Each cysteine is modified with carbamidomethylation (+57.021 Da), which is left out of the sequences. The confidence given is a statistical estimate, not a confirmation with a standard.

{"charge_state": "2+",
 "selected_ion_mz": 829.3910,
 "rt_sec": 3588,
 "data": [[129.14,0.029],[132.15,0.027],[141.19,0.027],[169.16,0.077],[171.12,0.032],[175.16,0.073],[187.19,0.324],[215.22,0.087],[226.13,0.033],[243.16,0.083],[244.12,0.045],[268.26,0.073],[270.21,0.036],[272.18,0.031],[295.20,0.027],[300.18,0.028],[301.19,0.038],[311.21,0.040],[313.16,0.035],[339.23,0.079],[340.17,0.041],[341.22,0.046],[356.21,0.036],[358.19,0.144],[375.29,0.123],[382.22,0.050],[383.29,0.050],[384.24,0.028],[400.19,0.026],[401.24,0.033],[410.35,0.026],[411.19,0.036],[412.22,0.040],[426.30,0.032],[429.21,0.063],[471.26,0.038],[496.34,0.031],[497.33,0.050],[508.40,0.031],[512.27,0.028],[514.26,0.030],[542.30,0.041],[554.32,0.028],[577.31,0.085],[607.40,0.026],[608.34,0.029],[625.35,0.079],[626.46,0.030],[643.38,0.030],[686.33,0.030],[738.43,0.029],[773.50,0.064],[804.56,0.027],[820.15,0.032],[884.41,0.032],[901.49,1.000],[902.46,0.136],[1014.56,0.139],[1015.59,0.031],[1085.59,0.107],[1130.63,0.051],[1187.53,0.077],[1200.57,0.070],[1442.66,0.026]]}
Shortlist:
- NQDLGPFISHEMNR | near certain, 99%
PTMs: none; Monoisotopic mass: 1656.7678 Da; Bond coverage: 8 of 13; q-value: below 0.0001; Neutral mass: 1656.767 Da; Residues whose order the peaks leave open: N1-Q2, F7-I8, H10-N13
Fragment ions: {"175.16": "y1", "215.22": "a2", "226.13": "b2-NH3", "243.16": "b2", "272.18": "y2-NH3", "341.22": "b3-NH3", "358.19": "b3", "471.26": "b4", "607.40": "b6-H2O", "608.34": "b6-NH3", "625.35": "b6", "626.46": "b6 isotope", "686.33": "y5", "773.50": "y6", "1130.63": "y9", "1187.53": "y10"}

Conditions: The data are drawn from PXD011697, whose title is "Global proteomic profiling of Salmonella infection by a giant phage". This one is from Salmonella phage SPN3US. Experimental condition: material: cells; medium: M9CA medium with glucose. The digest was prepared with trypsin. MS/MS acquired on Orbitrap Fusion Lumos. MS2 resolution: low (0.5 m/z tolerance).